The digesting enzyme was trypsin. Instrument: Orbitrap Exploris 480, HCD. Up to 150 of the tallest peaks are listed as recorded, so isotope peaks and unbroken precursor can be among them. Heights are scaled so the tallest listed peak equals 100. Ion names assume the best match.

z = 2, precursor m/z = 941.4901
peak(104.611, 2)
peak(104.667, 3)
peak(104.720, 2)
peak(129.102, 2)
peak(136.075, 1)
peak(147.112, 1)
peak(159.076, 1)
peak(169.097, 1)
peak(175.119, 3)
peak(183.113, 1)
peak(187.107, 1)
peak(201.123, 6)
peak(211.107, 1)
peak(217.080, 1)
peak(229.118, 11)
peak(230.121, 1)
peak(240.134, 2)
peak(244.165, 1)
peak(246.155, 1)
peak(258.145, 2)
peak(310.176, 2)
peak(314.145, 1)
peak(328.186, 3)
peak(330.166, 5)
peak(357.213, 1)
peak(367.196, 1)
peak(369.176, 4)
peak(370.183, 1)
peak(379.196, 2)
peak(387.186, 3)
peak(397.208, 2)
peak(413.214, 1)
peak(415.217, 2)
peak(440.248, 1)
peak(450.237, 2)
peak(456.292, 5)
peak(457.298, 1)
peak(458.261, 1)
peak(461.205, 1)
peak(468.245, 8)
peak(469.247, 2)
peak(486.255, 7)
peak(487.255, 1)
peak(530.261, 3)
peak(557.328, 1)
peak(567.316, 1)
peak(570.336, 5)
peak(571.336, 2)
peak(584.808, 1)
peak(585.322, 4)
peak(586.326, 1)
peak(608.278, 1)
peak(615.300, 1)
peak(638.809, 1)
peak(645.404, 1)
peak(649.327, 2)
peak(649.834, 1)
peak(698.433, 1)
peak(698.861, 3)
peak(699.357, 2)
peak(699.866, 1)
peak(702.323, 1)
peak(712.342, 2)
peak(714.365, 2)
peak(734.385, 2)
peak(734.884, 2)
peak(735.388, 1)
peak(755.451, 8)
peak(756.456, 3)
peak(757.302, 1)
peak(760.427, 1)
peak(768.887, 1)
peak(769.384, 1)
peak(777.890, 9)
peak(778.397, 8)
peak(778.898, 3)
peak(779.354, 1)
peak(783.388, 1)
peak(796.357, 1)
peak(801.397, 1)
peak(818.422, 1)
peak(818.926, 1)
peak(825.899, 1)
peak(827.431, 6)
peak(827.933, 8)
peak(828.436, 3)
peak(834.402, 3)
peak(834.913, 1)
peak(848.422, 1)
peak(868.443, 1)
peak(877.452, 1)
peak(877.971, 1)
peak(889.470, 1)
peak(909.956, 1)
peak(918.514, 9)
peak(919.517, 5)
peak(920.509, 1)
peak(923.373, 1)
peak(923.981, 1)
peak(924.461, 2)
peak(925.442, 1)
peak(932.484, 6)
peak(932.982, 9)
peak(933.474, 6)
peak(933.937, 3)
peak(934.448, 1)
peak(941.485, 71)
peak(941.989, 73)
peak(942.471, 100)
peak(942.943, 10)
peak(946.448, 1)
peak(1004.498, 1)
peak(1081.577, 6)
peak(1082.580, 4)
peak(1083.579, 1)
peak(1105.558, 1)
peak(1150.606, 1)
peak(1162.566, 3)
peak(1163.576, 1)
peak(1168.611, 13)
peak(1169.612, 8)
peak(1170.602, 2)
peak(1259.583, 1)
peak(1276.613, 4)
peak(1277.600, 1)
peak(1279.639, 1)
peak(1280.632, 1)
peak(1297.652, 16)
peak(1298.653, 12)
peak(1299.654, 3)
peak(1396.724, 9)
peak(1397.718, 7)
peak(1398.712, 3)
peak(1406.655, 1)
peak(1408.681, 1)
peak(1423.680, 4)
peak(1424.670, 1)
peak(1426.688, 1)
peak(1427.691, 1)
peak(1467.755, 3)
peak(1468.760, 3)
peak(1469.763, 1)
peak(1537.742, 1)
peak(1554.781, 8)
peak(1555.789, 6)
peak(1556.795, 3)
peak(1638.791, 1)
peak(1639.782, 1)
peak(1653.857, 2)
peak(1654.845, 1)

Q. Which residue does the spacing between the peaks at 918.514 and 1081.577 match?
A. The two peaks differ by 163.063; this matches tyrosine (Y), residue mass 163.063.

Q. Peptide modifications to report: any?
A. No reportable modification.

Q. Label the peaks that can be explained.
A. Imm-Y = 136.08, int SA = 159.08, int VS-H2O = 169.10, y1 = 175.12, int VS = 187.11, a2 = 201.12, b2-H2O = 211.11, int ES = 217.08, b2 = 229.12, b2 isotope = 230.12, int VSA-H2O = 240.13, y2 = 246.16, int VSA = 258.15, b3-H2O = 310.18, b3 = 328.19, int VVSA = 357.21, int SAVE = 387.19, b4-H2O = 397.21, b4 = 415.22, y4 = 456.29, y4 isotope = 457.30, a5 = 458.26, b5-H2O = 468.25, b5-H2O isotope = 469.25, b5 = 486.26, b5 isotope = 487.26, a6 = 557.33, b6-H2O = 567.32, y5 = 570.34, y5 isotope = 571.34, y10++ = 584.81, b6 = 585.32, b6 isotope = 586.33, y11++ = 649.33, y11++ isotope = 649.83, y6 = 698.43, y12++ = 698.86, y12++ isotope = 699.36, b7 = 714.37, y13++ = 734.39, y13++ isotope = 734.88, y13++ 2nd isotope = 735.39, y7 = 755.45, y7 isotope = 756.46, y14-H2O++ = 768.89, y14-NH3++ = 769.38, y14++ = 777.89, y14++ isotope = 778.40, y14++ 2nd isotope = 778.90, b8-H2O = 783.39, b8 = 801.40, y15-H2O++ = 818.42, y15-H2O++ isotope = 818.93, y15++ = 827.43, y15++ isotope = 827.93, y15++ 2nd isotope = 828.44, y8 = 918.51, y8 isotope = 919.52, prec-H2O++ = 932.48, prec-NH3++ = 932.98, prec++ = 941.49, prec++ isotope = 941.99, b9-H2O = 946.45, y9 = 1081.58, y9 isotope = 1082.58, y9 2nd isotope = 1083.58, y10-H2O = 1150.61, y10 = 1168.61, y10 isotope = 1169.61, y11-H2O = 1279.64, y11-NH3 = 1280.63, y11 = 1297.65, y11 isotope = 1298.65, y11 2nd isotope = 1299.65, y12 = 1396.72, y12 isotope = 1397.72, y12 2nd isotope = 1398.71, b13-H2O = 1408.68, b13 = 1426.69, b13 isotope = 1427.69, y13 = 1467.76, y13 isotope = 1468.76, y13 2nd isotope = 1469.76, y14 = 1554.78, y14 isotope = 1555.79, y14 2nd isotope = 1556.80, y15 = 1653.86

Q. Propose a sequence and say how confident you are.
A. EVVSAVESYYGKNPIAR
Confidence: 99%

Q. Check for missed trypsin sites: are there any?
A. missed=1; after K12.